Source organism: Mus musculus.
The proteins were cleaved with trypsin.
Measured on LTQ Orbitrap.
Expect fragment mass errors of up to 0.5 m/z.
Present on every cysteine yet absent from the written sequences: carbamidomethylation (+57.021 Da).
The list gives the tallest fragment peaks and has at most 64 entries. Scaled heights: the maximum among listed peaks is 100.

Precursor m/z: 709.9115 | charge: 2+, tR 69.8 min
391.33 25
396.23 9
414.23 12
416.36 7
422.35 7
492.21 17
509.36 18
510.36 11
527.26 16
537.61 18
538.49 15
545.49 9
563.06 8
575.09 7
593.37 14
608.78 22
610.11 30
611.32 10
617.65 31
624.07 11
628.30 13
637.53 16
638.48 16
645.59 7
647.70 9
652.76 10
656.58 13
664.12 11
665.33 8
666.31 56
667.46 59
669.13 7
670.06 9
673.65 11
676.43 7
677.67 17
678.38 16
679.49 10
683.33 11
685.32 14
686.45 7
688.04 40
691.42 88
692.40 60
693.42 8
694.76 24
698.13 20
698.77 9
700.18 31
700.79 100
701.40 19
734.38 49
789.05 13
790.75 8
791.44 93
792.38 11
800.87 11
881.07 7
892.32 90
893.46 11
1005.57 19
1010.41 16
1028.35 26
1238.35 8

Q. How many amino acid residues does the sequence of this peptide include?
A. Number of residues: 13.

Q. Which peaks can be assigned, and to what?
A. 391.33 y3, 637.53 y5, 734.38 y6, 791.44 y7, 892.32 y8, 1005.57 y9, 617.65 y11^2+, 414.23 b4, 527.26 b5, 628.30 b6, 685.32 b7, 1028.35 b10, 509.36 b5-H2O, 1010.41 b10-H2O, 396.23 b4-H2O or y7^2+, 700.79 precursor-H2O^2+, 686.45 b7 isotope, 792.38 y7 isotope, 893.46 y8 isotope

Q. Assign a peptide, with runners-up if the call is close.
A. LATQLTGPVM(ox)PIR(+6) [very strong, 99%]

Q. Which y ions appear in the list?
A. y3, y5, y6, y7, y8, y9 and y11.

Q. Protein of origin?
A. Large ribosomal subunit protein eL13 (Rpl13, P47963), residues 146 to 158.

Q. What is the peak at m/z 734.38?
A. Peak at m/z 734.38, assigned y6: the last 6 residues (PVMPIR), charge 1+.

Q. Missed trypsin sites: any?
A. No missed cleavages.